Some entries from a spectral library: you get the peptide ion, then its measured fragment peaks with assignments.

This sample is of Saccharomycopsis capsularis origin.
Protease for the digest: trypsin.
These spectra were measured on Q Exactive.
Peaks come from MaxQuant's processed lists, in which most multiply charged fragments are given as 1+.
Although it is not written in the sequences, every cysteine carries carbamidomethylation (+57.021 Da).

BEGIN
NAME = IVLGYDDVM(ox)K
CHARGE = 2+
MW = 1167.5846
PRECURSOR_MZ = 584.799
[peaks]
110.071:46
120.066:26
120.081:123
129.103:106 y1-H2O
130.086:24 y1-NH3
136.076:178 Imm-Y
143.118:36 internal LG-CO
147.113:67 y1
159.092:57
165.076:35
171.113:36 internal LG
183.149:25
185.165:999 a2
187.108:26
187.143:25
193.097:48 internal GY-CO
201.124:41
213.160:428 b2
221.090:41 internal GY
229.156:30
230.150:82 y2-CH4SO
244.130:35
245.113:54
247.110:25 internal VM(ox)
267.000:99
276.136:37 y2-H2O
278.150:38
282.112:88
283.144:26
284.105:41
294.148:146 y2
307.116:56
315.073:103
329.218:38 y3-CH4SO
361.673:80
371.178:54
380.085:125
393.216:48 y3
394.124:30 internal YDD
415.687:29
416.177:77
425.183:52
441.065:50
441.179:49
444.244:52 y4-CH4SO
446.213:28
451.143:38 internal GYDD
474.205:97
508.239:25 y4
573.320:26
623.268:54 y5
684.343:111
722.333:39 y6-CH4SO
743.400:37
779.357:150 y7-CH4SO
783.324:44
786.330:41 y6
800.350:86
813.335:112
843.352:164 y7
892.438:216 y8-CH4SO
893.429:58
956.438:119 y8
957.429:32
END
Certainty: secure

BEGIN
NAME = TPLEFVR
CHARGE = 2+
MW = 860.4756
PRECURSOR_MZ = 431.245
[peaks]
101.931:10
102.091:32
115.039:27
120.081:59 Imm-F
123.116:159
127.086:14
127.570:11
129.102:29
130.086:42
147.112:16
153.102:14
159.064:72
168.847:12
171.112:113 a2
175.118:115 y1
176.091:31
183.148:203 internal PL-CO
199.108:38 b2
202.960:12
203.111:12
211.143:32 internal PL
215.138:21
216.122:999
242.139:21
243.135:32
257.160:20 y2-NH3
274.186:21 y2
294.182:25 b3-H2O
299.205:14
309.155:18
386.222:11
421.254:108 y3
461.067:14
532.284:35 y4-H2O
542.337:16
550.293:322 y4
663.377:362 y5
760.431:275 y6
794.128:14
END
Certainty: secure